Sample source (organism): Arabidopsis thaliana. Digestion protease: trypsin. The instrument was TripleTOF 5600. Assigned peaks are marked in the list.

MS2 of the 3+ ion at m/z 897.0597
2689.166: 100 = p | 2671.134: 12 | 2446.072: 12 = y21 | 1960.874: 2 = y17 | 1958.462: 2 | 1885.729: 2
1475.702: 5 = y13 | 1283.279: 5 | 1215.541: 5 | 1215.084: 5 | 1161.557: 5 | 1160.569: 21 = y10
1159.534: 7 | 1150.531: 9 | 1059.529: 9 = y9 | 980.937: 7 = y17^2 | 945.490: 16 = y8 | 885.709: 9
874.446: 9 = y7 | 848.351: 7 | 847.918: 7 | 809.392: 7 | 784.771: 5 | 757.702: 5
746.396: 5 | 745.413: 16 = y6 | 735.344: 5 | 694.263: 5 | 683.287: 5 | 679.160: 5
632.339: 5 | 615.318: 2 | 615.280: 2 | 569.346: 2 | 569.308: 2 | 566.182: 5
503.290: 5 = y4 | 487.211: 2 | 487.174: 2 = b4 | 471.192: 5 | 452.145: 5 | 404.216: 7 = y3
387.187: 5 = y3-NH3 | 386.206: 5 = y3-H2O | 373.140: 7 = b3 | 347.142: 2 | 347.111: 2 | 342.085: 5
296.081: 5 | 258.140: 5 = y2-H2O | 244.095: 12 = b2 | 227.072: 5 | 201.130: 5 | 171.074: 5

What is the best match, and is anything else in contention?
DQENNQSNFHDAETNAELEVQEK
Estimated confidence: near certain

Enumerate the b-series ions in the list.
b2, b3 and b4.